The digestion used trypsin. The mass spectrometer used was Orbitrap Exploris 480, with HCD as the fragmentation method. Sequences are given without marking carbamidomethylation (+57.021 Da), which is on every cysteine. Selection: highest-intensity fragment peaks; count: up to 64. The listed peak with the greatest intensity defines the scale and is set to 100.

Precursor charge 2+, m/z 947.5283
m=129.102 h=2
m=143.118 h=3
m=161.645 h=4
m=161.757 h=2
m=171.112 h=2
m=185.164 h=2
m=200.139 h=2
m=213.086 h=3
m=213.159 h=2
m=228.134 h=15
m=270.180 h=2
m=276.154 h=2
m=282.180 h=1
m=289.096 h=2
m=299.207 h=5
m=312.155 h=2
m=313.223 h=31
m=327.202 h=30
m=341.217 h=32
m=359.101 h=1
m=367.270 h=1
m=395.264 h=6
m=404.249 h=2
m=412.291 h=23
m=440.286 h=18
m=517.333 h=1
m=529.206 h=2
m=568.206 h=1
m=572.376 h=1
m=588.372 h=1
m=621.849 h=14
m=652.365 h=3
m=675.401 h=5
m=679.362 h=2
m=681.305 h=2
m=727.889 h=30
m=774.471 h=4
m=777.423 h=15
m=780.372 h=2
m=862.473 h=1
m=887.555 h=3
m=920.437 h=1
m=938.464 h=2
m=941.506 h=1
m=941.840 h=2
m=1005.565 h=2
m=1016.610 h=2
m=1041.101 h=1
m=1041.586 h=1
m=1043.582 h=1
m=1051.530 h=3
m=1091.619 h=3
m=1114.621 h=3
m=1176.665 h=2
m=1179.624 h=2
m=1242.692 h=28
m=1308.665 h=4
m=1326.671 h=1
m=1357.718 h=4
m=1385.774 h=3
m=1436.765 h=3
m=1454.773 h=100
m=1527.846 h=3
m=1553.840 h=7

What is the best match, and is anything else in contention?
LGGIVPDPEEIVSALKEK (near certain)

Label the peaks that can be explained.
- y(2), 276.154
- y(3), 404.249
- y(4), 517.333
- y(5), 588.372
- y(6), 675.401
- y(7), 774.471
- y(8), 887.555
- y(11), 1242.692
- y(11)++, 621.849
- y(12), 1357.718
- y(12)++, 679.362
- y(13), 1454.773
- y(13)++, 727.889
- y(14), 1553.840
- y(14)++, 777.423
- y(16)++, 862.473
- b(2), 171.112
- b(3), 228.134
- b(4), 341.217
- b(5), 440.286
- b(7), 652.365
- y(1)-H2O, 129.102
- y(13)-H2O, 1436.765
- a(2), 143.118
- a(3), 200.139
- a(4), 313.223
- a(5), 412.291
- internal IV-CO, 185.164
- internal PD, 213.086
- internal IV, 213.159
- internal GIV, 270.180
- internal VPD, 312.155
- internal GGIV, 327.202
- internal PDPEEI, 681.305

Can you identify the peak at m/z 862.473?
m/z 862.473 = y(16)++; the last 16 residues (GIVPDPEEIVSALKEK), charge 2+.

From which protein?
3-methyl-2-oxobutanoate dehydrogenase (HMPREF2531_00793, A0A139LS65, Bacteroides intestinalis), residues 340 to 357; it is shared, with other genes numbering 2.

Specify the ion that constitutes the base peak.
The signal at m/z 1454.773 corresponds to y(13), namely the last 13 residues (PDPEEIVSALKEK), charge 1+.